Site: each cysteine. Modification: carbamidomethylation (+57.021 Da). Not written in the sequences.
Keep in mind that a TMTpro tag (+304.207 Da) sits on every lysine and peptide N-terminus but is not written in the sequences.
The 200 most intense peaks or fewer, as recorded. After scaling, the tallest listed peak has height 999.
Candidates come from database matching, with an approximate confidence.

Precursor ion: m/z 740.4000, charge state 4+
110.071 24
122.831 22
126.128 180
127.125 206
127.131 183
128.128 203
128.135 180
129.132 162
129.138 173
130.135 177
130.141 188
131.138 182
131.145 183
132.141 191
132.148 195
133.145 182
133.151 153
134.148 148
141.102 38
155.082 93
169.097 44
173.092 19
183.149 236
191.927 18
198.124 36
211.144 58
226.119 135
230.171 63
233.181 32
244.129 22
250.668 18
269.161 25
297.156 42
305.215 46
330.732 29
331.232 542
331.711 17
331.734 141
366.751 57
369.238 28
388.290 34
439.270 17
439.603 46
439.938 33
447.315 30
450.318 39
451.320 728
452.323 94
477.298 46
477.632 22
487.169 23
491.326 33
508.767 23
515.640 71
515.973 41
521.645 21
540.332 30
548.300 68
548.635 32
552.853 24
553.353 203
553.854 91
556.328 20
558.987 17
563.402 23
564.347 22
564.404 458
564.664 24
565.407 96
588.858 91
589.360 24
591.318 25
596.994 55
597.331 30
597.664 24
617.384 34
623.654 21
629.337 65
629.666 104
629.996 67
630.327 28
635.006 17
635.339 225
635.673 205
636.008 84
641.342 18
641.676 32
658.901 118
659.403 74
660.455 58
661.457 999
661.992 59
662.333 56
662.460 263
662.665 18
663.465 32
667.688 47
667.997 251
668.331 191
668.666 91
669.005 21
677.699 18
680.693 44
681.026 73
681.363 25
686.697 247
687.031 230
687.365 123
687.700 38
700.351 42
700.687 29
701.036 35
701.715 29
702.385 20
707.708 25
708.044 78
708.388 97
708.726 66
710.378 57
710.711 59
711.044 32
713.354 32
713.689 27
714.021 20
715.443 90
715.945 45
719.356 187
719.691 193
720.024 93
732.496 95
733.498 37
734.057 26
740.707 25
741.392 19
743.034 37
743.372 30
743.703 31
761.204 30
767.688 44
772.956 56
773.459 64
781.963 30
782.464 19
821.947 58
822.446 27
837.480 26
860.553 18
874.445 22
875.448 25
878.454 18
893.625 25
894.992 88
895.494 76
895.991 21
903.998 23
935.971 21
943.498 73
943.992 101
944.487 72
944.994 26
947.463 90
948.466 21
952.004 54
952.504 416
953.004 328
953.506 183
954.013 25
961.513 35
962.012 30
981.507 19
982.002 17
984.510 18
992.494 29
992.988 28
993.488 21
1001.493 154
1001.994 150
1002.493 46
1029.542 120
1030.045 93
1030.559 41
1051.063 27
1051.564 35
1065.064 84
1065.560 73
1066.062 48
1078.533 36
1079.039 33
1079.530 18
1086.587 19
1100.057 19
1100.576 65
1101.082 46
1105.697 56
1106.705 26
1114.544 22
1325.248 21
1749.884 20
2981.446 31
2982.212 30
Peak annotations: 126.128: tag reporter, 127.125: tag reporter, 127.131: tag reporter, 128.128: tag reporter, 128.135: tag reporter, 129.132: tag reporter, 129.138: tag reporter, 130.135: tag reporter, 130.141: tag reporter, 131.138: tag reporter, 131.145: tag reporter, 132.141: tag reporter, 132.148: tag reporter, 133.145: tag reporter, 133.151: tag reporter, 134.148: tag reporter, 141.102: internal AP-CO, 155.082: internal PG, 169.097: internal AP, 183.149: internal PL-CO, 211.144: internal PL, 226.119: internal PGA, 297.156: internal PGAA, 305.215: intact tag, 331.232: y3++, 331.734: y3++ 13C, 366.751: y4++, 369.238: b4+++, 447.315: b2++, 451.320: y1, 452.323: y1 13C, 548.300: b8+++, 548.635: b8+++ 13C, 553.353: b4++, 553.854: b4++ 13C, 564.404: y2, 565.407: y2 13C, 591.318: b9+++, 617.384: b5++, 658.901: b6-H3PO4++, 659.403: b6-H3PO4++ 13C, 661.457: y3, 662.460: y3 13C, 663.465: y3 13C2, 667.997: b11+++, 668.331: b11+++ 13C, 668.666: b11+++ 13C2, 669.005: b11+++ 13C3, 700.351: b12+++, 700.687: b12+++ 13C, 715.443: b7-H3PO4++, 715.945: b7-H3PO4++ 13C, 719.356: b13+++, 719.691: b13+++ 13C, 720.024: b13+++ 13C2, 732.496: y4, 733.498: y4 13C, 743.034: b14+++, 743.372: b14+++ 13C, 743.703: b14+++ 13C2, 772.956: b8-H3PO4++, 773.459: b8-H3PO4++ 13C, 821.947: b8++, 822.446: b8++ 13C, 837.480: b9-H3PO4++, 860.553: y6, 878.454: y14-H3PO4++, 893.625: b2, 894.992: b10-H3PO4++, 895.494: b10-H3PO4++ 13C, 895.991: b10-H3PO4++ 13C2, 935.971: y15-H3PO4++, 943.992: b10++, 944.487: b10++ 13C, 944.994: b10++ 13C2, 952.504: b11-H3PO4++, 953.004: b11-H3PO4++ 13C, 953.506: b11-H3PO4++ 13C2, 954.013: b11-H3PO4++ 13C3, 984.510: y16-H3PO4++, 992.494: b11-H2O++, 992.988: b11-H2O++ 13C, 993.488: b11-H2O++ 13C2, 1001.493: b11++, 1001.994: b11++ 13C, 1002.493: b11++ 13C2, 1029.542: b13-H3PO4++, 1030.045: b13-H3PO4++ 13C, 1065.064: b14-H3PO4++, 1065.560: b14-H3PO4++ 13C, 1066.062: b14-H3PO4++ 13C2, 1078.533: b13++, 1079.039: b13++ 13C, 1100.576: b15-H3PO4++, 1101.082: b15-H3PO4++ 13C, 1105.697: b4, 1106.705: b4 13C
Best match: RKPDQT(+79.97)LDEDDPGAAPLK, probability 0.99
Mods: phosphorylation on T6
Molecular formula: C107[13C]21H212N27[15N]6O43P
Calculated monoisotopic mass: 2957.5681 Da
Precursor error: +0.9 ppm
Matched intensity: 72%
Backbone bonds with an ion: 13 of 17
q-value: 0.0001
Species: Mus musculus

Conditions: Organism of origin: Mus musculus. Recorded for this sample: material: whole brain; time: postnatal day 21; extract: phosphopeptide immunoaffinity enrichment. Protease for the digest: trypsin. The mass spectrometer used was Orbitrap Fusion, with HCD as the fragmentation method.